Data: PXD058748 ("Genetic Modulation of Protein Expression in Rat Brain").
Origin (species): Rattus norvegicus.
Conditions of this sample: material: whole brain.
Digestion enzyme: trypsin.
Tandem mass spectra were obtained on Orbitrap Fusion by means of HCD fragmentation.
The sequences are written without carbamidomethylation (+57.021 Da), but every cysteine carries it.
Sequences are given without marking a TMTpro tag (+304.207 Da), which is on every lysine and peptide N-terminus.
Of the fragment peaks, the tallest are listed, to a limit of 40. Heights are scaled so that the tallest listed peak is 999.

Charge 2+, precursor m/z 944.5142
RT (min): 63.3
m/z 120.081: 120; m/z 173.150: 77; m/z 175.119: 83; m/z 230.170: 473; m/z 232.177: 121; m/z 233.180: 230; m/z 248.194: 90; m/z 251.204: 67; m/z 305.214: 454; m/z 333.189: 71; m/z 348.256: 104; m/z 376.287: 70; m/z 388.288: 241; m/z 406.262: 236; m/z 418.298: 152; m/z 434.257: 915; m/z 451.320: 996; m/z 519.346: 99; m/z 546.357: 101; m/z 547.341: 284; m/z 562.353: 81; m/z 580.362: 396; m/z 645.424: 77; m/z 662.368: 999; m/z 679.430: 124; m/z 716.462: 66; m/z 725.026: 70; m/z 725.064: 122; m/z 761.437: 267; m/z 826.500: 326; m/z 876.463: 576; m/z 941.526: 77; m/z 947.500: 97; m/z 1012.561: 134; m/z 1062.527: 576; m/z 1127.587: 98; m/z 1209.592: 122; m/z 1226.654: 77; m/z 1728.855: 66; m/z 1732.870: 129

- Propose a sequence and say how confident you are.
  ELDVDADFVEK (99%)

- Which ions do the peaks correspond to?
  120.081 (F immonium); 305.214 (intact tag); 406.262 (a1); 434.257 (b1); 451.320 (y1); 519.346 (a2); 547.341 (b2); 562.353 (y2-H2O); 580.362 (y2); 662.368 (b3); 679.430 (y3); 761.437 (b4); 826.500 (y4); 876.463 (b5); 941.526 (y5); 947.500 (b6); 1012.561 (y6); 1062.527 (b7); 1127.587 (y7); 1209.592 (b8); 1226.654 (y8)

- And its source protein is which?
  Nuclear receptor-binding factor 2 (Nrbf2, Q9QYK3), residues 214 to 224; number of other genes with the same peptide: 1.

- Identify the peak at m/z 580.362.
  That's y2 at m/z 580.362, in other words the last 2 residues (EK), charge 1+.

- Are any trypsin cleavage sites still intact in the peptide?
  The peptide contains none.